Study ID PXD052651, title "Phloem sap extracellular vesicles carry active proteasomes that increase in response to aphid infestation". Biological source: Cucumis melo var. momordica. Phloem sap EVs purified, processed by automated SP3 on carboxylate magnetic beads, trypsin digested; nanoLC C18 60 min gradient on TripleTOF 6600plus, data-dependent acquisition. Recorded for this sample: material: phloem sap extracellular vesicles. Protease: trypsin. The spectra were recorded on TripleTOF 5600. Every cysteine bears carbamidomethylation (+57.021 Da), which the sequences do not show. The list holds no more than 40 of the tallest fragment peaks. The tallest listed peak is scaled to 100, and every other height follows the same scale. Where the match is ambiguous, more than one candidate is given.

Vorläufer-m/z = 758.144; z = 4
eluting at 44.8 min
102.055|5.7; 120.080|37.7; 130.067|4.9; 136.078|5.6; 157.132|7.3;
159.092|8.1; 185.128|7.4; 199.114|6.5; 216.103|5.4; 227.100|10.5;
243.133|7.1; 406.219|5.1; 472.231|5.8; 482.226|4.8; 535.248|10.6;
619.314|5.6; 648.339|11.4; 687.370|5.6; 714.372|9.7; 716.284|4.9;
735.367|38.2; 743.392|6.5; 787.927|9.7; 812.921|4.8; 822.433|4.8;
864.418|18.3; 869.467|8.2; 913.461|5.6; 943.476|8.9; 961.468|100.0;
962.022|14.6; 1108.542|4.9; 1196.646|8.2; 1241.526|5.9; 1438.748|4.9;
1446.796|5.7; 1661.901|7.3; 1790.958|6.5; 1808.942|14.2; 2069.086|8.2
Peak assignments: 961.468 -> y8; 735.367 -> y6; 120.080 -> imm(F); 864.418 -> y7; 1808.942 -> b15; 648.339 -> y5; 535.248 -> y4; 787.927 -> b13++; 2069.086 -> b17; 1196.646 -> b10; 159.092 -> imm(W); 185.128 -> b2; 157.132 -> a2; 1661.901 -> b14; 243.133 -> IE internal; 1790.958 -> b15-H2O; 472.231 -> y8-H2O++; 102.055 -> imm(E); 1446.796 -> b12; 136.078 -> imm(Y); 913.461 -> b7; 406.219 -> y3; 1108.542 -> y9; 822.433 -> b14-H2O++
Interpretation: LALWYEHLGLLHQSFLFPESIECVK
Confidence: 0.99
Modified residues: only the fixed ones
Molecular formula: C144H213N33O37S
Calculated monoisotopic mass: 3028.5521 Da
Share of listed intensity explained: 75%
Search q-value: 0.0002
Taxon: Cucumis melo